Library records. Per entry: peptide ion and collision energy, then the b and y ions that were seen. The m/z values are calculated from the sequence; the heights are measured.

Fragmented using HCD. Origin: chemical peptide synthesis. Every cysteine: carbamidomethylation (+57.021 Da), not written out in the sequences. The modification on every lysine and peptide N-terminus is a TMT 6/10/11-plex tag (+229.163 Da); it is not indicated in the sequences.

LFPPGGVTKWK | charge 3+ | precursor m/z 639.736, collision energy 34
343.254, 39 b1 | 376.276, 9 y1 | 460.310, 3 y3^2+ | 490.323, 48 b2 | 510.834, 8 y4^2+ |
560.368, 2 y5^2+ | 562.355, 8 y2 | 587.375, 3 b3 | 588.879, 2 y6^2+ | 617.390, 6 y7^2+ |
665.916, 29 y8^2+ | 678.426, 6 b9^2+ | 714.442, 100 y9^2+ | 741.450, 1 b5 | 771.466, 3 b10^2+ |
787.977, 24 y10^2+ | 798.471, 2 b6 | 897.540, 2 b7 | 919.613, 1 y3 | 1020.661, 2 y4 |
1330.825, 4 y8

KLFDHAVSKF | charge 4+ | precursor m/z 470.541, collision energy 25
166.086, 3 y1 | 355.226, 4 y4^2+ | 367.227, 89 b5^3+ | 390.906, 100 b6^3+ | 423.929, 39 b7^3+ |
452.940, 13 b8^3+ | 459.274, 4 y6^2+ | 481.807, 41 b4^2+ | 523.344, 10 y2 | 550.337, 40 b5^2+ |
585.855, 18 b6^2+ | 610.376, 46 y3 | 635.390, 1 b7^2+ | 709.445, 19 y4 | 780.482, 3 y5

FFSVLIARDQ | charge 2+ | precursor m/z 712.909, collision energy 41
147.076, 6 y1 | 262.103, 16 y2 | 377.239, 50 b1 | 418.204, 9 y3 | 489.242, 12 y4 |
524.307, 28 b2 | 582.361, 6 b8^2+ | 602.326, 11 y5 | 611.339, 71 b3 | 639.874, 13 b9^2+ |
710.407, 100 b4 | 715.410, 15 y6 | 814.478, 10 y7 | 823.492, 87 b5 | 901.510, 24 y8 |
936.576, 14 b6 | 1007.613, 9 b7 | 1048.579, 27 y9

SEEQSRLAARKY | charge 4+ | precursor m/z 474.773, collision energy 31
182.081, 14 y1 | 317.202, 14 b1 | 383.742, 8 y4^2+ | 398.582, 8 y8^3+ | 419.261, 33 y5^2+ |
441.268, 83 y9^3+ | 446.245, 78 b2 | 453.251, 17 b10^3+ | 473.743, 28 b6^2+ | 475.803, 83 y6^2+ |
484.282, 75 y10^3+ | 527.297, 11 y11^3+ | 530.285, 6 b7^2+ | 539.339, 31 y2 | 565.804, 25 b8^2+ |
575.287, 100 b3 | 601.322, 28 b9^2+ | 679.373, 6 b10^2+ | 703.346, 14 b4 | 790.378, 6 b5

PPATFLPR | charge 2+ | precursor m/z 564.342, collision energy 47
175.119, 68 y1 | 272.172, 77 y2 | 327.223, 11 b1 | 385.256, 13 y3 | 495.313, 39 b3 |
532.324, 14 y4 | 596.361, 100 b4 | 633.372, 7 y5 | 704.409, 5 y6 | 743.429, 32 b5 |
801.462, 32 y7 | 856.513, 4 b6